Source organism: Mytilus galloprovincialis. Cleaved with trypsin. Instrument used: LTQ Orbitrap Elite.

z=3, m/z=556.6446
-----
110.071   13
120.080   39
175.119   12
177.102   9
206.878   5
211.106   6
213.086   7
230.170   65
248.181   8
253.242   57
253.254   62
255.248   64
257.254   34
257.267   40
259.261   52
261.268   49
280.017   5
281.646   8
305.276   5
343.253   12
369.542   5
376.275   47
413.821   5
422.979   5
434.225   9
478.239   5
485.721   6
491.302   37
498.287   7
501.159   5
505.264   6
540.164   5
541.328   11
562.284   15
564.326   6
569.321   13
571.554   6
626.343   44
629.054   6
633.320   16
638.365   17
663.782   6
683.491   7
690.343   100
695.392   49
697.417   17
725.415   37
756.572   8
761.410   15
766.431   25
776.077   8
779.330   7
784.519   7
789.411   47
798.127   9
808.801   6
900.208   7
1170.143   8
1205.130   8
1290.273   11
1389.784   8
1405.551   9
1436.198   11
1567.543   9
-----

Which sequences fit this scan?
[TMT6plex]-GM[Oxidation]AGAGVLAGFDK[TMT6plex]
ID confidence: 0.99
Alternative assignments: none

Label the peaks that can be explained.
m/z 120.08: immonium F
m/z 230.17: cleaved tag
m/z 376.28: y1
m/z 434.23: b2
m/z 491.30: y2
m/z 498.29: b4-CH4SO
m/z 505.26: b3
m/z 562.28: b4
m/z 569.32: b5-CH4SO
m/z 626.34: b6-CH4SO
m/z 633.32: b5
m/z 638.37: y3
m/z 690.34: b6
m/z 695.39: y4
m/z 725.42: b7-CH4SO
m/z 766.43: y5
m/z 789.41: b7

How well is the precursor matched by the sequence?
Taking 556.6446 as the calculated m/z, the error equals +0.1 ppm.

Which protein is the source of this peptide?
ADP/ATP translocase (MGAL_10B012675, A0A8B6GV47), residues 277 to 289.